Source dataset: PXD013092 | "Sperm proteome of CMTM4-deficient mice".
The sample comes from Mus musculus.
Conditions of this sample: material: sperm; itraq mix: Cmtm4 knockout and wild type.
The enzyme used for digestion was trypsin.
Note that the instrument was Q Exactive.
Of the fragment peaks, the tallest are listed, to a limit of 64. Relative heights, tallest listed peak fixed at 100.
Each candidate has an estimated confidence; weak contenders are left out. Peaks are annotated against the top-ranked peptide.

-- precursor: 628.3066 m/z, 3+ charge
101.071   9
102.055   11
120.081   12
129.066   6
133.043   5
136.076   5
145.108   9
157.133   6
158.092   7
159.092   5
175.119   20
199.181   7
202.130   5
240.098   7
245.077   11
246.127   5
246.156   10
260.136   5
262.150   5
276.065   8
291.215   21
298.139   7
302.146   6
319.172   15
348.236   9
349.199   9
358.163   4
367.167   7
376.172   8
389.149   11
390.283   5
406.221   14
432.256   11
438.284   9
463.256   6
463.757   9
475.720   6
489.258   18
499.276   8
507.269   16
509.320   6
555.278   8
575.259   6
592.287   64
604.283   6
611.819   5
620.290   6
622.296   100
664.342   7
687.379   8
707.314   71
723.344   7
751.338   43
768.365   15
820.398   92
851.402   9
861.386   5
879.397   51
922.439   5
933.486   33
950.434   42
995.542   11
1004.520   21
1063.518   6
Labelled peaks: [(101.071, "immonium Q"), (102.055, "immonium E"), (120.081, "immonium F"), (133.043, "immonium C(cam)"), (145.108, "cleaved tag"), (158.092, "y_1-NH3"), (175.119, "y_1"), (202.130, "b_1"), (245.077, "internal-DE"), (262.150, "y_2"), (276.065, "internal-DC(cam)"), (302.146, "y_3-NH3"), (319.172, "y_3"), (349.199, "b_2"), (389.149, "internal-IDC(cam)"), (406.221, "b_3"), (432.256, "y_4"), (489.258, "b_4-H2O"), (507.269, "b_4"), (575.259, "y_5-NH3"), (592.287, "y_5"), (604.283, "b_5-H2O"), (622.296, "b_5"), (707.314, "y_6"), (723.344, "a_6"), (751.338, "b_6"), (820.398, "y_7"), (851.402, "a_7"), (861.386, "b_7-H2O"), (879.397, "b_7"), (922.439, "a_8"), (933.486, "y_8"), (950.434, "b_8"), (1004.520, "y_9"), (1063.518, "b_9")]
Best candidate: (itraq4)-GFGTDEQAIIDC(cam)LGSR, probability 0.99
Modifications: an iTRAQ 4-plex tag on the N-terminus and carbamidomethylation on C12 | Chemical formula: C76[13C]3H127N22[15N]O28S | Intensity explained: 78% | Cleavages seen: 15 of 15 | Protein: Annexin A11 (Anxa11, P97384) | Protein positions: 213-228 | Protein's organism: Mus musculus | Observed mass: 1881.898 Da